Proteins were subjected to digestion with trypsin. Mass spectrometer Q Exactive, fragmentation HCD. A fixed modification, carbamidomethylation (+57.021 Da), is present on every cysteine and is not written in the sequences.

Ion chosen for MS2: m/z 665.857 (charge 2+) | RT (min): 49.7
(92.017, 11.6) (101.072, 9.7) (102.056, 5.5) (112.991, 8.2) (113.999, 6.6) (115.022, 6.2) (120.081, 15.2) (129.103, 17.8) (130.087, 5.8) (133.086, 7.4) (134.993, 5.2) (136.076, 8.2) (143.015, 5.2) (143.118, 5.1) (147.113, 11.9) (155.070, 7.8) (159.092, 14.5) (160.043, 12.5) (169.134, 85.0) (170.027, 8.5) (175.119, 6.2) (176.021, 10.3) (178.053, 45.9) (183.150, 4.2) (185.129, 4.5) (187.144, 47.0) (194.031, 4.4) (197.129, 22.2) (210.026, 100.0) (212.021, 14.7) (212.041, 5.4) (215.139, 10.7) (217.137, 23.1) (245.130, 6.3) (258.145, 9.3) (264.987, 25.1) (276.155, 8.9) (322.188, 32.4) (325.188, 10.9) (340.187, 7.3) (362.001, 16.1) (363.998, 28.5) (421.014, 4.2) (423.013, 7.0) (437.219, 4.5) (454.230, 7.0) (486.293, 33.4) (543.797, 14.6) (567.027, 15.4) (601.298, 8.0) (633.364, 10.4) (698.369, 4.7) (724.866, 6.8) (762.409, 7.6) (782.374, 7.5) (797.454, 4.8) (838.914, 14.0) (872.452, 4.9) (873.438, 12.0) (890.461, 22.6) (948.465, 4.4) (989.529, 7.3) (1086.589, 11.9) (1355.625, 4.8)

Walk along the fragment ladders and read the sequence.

The 2+ precursor ion, m/z 665.857, has neutral mass 1329.699 Da.

y series (read from the C-terminus; start 19.018, water plus a proton):
y1 147.113: +128.095 = K
y2 276.155: +129.042 = E
y4 486.293: +210.138 = a gap that could be L/I + P
y5 633.364: +147.071 = F
y6 762.409: +129.045 = E
y7 890.461: +128.052 = Q
y8 989.529: +99.068 = V
y9 1086.589: +97.060 = P
Difference between MH+ and the last y ion: 244.12 = a gap that could be F + P, or L/I + M

Sequence with mass gaps: (244.12 Da)PVQEF(210.138 Da)EK.

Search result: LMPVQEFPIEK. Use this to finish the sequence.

244.12 Da is LM, whose residues add up to 244.125.
210.138 Da is PI, whose residues add up to 210.137.
Peptide mass: 1329.700 Da (calculated).

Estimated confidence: confident, 99%
Annotated peaks:
101.072	immonium Q
102.056	immonium E
120.081	immonium F
129.103	y1-H2O
130.087	y1-NH3
147.113	y1
217.137	a2
245.130	b2
258.145	y2-H2O
276.155	y2
325.188	internal PVQ
340.187	internal PIE
437.219	y7-NH3++
454.230	internal PVQE
486.293	y4
543.797	y9++
601.298	internal PVQEF
633.364	y5
762.409	y6
872.452	y7-H2O
873.438	y7-NH3
890.461	y7
989.529	y8
1086.589	y9